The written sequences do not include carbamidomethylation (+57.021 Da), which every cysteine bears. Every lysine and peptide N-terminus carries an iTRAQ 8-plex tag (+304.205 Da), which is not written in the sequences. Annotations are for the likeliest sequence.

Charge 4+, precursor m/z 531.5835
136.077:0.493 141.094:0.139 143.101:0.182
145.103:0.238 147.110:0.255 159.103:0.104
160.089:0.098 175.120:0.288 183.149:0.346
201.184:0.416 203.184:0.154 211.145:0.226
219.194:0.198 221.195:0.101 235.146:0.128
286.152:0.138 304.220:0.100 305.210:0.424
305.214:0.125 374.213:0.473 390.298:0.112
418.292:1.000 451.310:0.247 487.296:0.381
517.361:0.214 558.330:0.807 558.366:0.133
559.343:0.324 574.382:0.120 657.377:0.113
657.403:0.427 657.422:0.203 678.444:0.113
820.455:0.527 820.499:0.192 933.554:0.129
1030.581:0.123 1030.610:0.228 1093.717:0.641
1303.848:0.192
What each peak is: 175.120 (y1), 374.213 (y3), 487.296 (y4), 558.330 (y5), 657.403 (y6), 820.455 (y7), 933.554 (y8), 1030.610 (y9), 418.292 (b1), 517.361 (b2), 574.382 (b3), 1093.717 (b5), 1303.848 (b7), 286.152 (y2-NH3), 390.298 (a1), 183.149 (internal-PL-CO), 211.145 (internal-PL), 136.077 (Imm-Y), 305.210 (cleaved tag)
Best hit: IVGSKPLYVALAQR (confident)
Elemental formula: C84[13C]14H167N25[15N]2O24 | Error: -1.8 ppm | Intensity explained: 66% | Cleavages seen: 11 of 13 | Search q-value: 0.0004

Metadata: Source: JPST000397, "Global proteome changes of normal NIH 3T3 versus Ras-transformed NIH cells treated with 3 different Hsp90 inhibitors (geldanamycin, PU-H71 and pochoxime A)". Taxon: Mus musculus. Conditions of this sample: material: cultured fibroblast cells; time: 24 h treatment; medium: DMEM with 10% fetal bovine serum; mixed in run: normal NIH-3T3 and Ras-transformed NIH-3T3 cells treated with vehicle (DMSO), geldanamycin, PU-H71 or pochoxime A. The digest was prepared with trypsin. The experiment used TripleTOF 5600 as its mass spectrometer.